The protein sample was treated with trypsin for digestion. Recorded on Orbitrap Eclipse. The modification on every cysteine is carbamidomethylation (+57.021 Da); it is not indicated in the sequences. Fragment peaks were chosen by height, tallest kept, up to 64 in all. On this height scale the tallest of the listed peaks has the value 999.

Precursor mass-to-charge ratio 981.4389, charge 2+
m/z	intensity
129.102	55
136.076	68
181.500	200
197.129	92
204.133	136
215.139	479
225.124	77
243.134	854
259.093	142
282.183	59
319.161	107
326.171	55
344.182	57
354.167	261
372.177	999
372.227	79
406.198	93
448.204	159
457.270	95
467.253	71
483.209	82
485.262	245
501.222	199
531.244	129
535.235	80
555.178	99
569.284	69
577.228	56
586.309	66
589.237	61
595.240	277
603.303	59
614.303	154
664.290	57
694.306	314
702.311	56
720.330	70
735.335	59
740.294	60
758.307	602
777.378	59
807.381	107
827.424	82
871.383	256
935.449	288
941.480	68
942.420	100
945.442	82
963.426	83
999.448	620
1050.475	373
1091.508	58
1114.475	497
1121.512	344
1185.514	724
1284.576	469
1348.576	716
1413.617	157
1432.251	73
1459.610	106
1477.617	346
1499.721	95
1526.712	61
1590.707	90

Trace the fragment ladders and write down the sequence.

From precursor m/z 981.4389 and charge 2+, the neutral mass comes to 1960.863 Da.

y ladder from the C-terminus, baseline water + proton = 19.018:
y2 204.133: +185.115 = tentatively G + K, order unknown
y3 319.161: +115.028 = D
y4 448.204: +129.043 = E
y5 595.240: +147.036 = M(+15.99)
y6 758.307: +163.067 = Y
y7 871.383: +113.076 = L/I
y8 942.420: +71.037 = A
y9 999.448: +57.028 = G
y10 1114.475: +115.027 = D
y11 1185.514: +71.039 = A
y12 1348.576: +163.062 = Y
y13 1477.617: +129.041 = E
y14 1590.707: +113.090 = L/I
From the end of the y ladder to the whole peptide (MH+): 371.16 = a gap that this step does not resolve

b series, N-terminal residue first, counted from a proton (1.007):
b2 243.134: +242.127 = tentatively E + L/I, or K + N, order unknown
b3 372.177: +129.043 = E
b4 485.262: +113.085 = L/I
b5 614.303: +129.041 = E
b6 777.378: +163.075 = Y
b8 963.426: +186.048 = tentatively A + D, or E + G, order unknown

From these steps alone: <242.127>ELEYADGALYM[Oxidation]ED<185.115>. L = Leu or Ile.

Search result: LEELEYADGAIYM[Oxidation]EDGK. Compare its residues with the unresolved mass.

LE weighs 242.127, for the gap of 242.127.
GK weighs 185.116, for the gap of 185.115.
Calculated mass 1960.861 Da; observed 1960.863 Da.

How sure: 99%
Annotated peaks:
b3	372.177
b2	243.134
y11	1185.514
y12	1348.576
y9	999.448
y6	758.307
y10	1114.475
a2	215.139
y12-CH4SO	1284.576
y10-CH4SO	1050.475
y13	1477.617
y11-CH4SO	1121.512
y6-CH4SO	694.306
y9-CH4SO	935.449
y5	595.240
b3-H2O	354.167
y7	871.383
b4	485.262
int. EELE	501.222
y4	448.204
y13-CH4SO	1413.617
b5	614.303
int. EE	259.093
y2	204.133
y5-CH4SO	531.244
y3	319.161
y13-H2O	1459.610
y8	942.420
int. YM[Oxidation]ED	555.178
a4	457.270
int. LEY	406.198
y14	1590.707
b8	963.426
b2-H2O	225.124
b4-H2O	467.253
Y immonium	136.076
a5	586.309
y14-CH4SO	1526.712
y6-H2O	740.294
b6	777.378
a3	344.182
y5-H2O	577.228
y1-H2O	129.102